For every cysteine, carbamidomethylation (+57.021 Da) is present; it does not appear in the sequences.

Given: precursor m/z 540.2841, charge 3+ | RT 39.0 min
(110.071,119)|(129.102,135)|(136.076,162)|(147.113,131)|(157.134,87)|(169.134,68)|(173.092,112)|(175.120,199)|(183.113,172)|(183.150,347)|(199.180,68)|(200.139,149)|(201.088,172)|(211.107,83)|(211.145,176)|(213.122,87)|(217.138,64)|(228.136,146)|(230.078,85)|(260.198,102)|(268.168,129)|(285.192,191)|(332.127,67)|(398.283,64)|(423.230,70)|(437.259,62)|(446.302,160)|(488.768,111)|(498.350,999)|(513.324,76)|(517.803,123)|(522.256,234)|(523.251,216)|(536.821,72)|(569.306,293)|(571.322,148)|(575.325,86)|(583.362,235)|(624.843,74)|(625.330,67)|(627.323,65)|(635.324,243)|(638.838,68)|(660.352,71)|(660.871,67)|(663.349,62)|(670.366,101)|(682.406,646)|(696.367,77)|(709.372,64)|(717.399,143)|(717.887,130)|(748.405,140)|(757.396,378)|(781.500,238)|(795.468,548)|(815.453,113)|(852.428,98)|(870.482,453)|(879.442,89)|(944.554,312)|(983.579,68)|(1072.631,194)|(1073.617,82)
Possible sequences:
  LNDGM(ox)GAYVVHSVIK | 99%
PTMs: oxidation on M5 | Molecular formula: C71H115N19O22S | Monoisotopic mass: 1617.8185 Da | Mass error: +7.4 ppm | Backbone bonds with an ion: 9 of 14 | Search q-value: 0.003 | Residues the ladder does not order: L1-N2, G4-M5, G6-A7, S12-V13
Annotation: imm. H at 110.071, y1-H2O at 129.102, imm. Y at 136.076, y1 at 147.113, a2 at 200.139, b2-NH3 at 211.107, b2 at 228.136, y2 at 260.198, y4 at 446.302, y10^2 at 536.821, y5 at 583.362, y12^2 at 638.838, y13^2 at 696.367, y7 at 781.500, y8 at 944.554, y10 at 1072.631

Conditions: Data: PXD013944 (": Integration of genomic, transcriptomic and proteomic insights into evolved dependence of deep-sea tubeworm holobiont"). Sample details: organism: Paraescarpia echinospica with endosymbiont; material: trophosome; setting: deep-sea cold seep. The digest was prepared with trypsin. The experiment used LTQ Orbitrap as its mass spectrometer.